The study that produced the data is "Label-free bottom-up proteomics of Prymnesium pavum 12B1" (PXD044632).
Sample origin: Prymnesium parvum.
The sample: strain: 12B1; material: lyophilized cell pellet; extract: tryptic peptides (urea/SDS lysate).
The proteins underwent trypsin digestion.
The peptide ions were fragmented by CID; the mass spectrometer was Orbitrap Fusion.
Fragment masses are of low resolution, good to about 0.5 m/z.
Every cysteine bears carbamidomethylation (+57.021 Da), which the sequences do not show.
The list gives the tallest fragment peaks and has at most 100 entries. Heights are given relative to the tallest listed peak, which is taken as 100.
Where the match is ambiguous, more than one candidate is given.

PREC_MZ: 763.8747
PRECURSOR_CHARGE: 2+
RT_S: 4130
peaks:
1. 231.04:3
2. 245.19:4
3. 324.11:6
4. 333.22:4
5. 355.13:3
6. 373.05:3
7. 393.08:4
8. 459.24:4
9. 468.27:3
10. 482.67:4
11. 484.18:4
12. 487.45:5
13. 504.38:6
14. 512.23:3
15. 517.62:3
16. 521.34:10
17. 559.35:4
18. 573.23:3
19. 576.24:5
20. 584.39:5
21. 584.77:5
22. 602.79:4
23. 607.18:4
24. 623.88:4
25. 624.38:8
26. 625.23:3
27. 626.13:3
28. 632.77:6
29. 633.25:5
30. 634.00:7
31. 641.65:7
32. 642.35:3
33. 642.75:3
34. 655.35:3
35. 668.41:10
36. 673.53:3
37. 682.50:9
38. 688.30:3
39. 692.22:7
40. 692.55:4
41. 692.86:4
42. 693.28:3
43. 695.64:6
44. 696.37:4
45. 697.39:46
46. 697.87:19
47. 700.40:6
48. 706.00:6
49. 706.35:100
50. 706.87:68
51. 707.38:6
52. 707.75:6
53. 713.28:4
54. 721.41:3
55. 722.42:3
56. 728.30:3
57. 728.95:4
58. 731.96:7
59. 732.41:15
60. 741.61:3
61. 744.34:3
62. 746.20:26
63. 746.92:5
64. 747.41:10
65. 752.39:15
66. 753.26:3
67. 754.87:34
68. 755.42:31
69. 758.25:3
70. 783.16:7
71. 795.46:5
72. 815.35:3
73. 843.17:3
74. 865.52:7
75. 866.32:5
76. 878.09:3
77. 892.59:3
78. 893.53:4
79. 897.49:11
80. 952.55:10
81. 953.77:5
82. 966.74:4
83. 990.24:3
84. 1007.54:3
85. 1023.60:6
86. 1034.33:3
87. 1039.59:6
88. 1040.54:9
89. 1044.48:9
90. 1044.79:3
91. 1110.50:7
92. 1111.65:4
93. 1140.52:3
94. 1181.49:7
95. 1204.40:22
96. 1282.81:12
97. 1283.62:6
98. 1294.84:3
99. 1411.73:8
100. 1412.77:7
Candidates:
#1 FPSEDRPPIAATEP - 0.98
Formula: C68H103N17O23
Calculated mass: 1525.7413 Da
Error: -4.2 ppm
Matched intensity: 30%
Organism: Prymnesium parvum
Neutral mass: 1525.735 Da
Order not fixed by the main ion series: F1-D5, P7-I9, A11-E13
Fragment assignments: 576.24 [b5] | 697.39 [b13-H2O++] | 706.35 [b13++] | 732.41 [b6] | 754.87 [p-H2O++] | 795.46 [y8] | 1039.59 [b9] | 1110.50 [b10] | 1111.65 [b10 iso1] | 1282.81 [y12 or b12] | 1411.73 [b13] | 1412.77 [b13 iso1]